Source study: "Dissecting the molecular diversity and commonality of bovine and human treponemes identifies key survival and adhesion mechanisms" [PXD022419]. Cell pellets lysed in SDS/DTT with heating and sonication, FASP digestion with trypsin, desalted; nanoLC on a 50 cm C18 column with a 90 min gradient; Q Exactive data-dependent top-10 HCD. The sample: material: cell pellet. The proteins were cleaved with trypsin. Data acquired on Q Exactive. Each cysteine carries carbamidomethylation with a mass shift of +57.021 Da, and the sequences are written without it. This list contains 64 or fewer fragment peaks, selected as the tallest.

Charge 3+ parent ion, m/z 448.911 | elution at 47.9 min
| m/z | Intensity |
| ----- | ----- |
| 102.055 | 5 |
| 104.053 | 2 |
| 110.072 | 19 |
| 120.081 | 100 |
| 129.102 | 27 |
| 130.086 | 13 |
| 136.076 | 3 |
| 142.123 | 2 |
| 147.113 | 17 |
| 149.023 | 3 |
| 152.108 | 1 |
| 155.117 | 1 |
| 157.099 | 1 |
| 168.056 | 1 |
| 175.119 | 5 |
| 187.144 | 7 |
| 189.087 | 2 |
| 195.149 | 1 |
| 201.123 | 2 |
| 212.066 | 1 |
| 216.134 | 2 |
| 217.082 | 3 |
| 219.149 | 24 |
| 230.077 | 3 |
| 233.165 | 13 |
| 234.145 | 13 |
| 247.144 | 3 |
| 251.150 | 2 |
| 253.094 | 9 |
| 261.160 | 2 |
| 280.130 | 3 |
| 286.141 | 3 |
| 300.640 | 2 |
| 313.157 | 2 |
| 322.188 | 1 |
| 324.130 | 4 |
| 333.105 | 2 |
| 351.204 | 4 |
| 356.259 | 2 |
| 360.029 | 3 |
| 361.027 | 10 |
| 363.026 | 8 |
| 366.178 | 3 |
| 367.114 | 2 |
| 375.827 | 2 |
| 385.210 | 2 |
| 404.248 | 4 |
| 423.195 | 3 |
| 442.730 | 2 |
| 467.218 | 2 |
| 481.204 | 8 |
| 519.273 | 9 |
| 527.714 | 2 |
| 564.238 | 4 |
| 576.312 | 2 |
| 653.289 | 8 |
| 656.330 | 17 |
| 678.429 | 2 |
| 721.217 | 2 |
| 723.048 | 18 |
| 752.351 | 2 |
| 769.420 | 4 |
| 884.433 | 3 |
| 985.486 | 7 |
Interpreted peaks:
147.113  y1
234.145  y2
404.248  y4
519.273  y5
656.330  y6
769.420  y7
385.210  y7²⁺
884.433  y8
442.730  y8²⁺
985.486  y9
247.144  b2
576.312  b5
129.102  y1-H2O
130.086  y1-NH3
216.134  y2-H2O
219.149  a2
189.087  internal TD-CO
217.082  internal TD
233.165  internal FL-CO
251.150  internal LH
253.094  internal HD
261.160  internal FL
286.141  internal DAV
324.130  internal HDA
366.178  internal DLH
423.195  internal HDAV
481.204  internal DLHD
110.072  Imm-H
120.081  Imm-F
Top candidate: VFLTDLHDAVSK
Certainty: firm, 99%
PTMs: none
Cleavages seen: 9 of 11
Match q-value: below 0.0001
Protein: Methyl-accepting chemotaxis protein (FUT82_16140, A0A0B7GWI5)
Precursor neutral mass: 1343.711 Da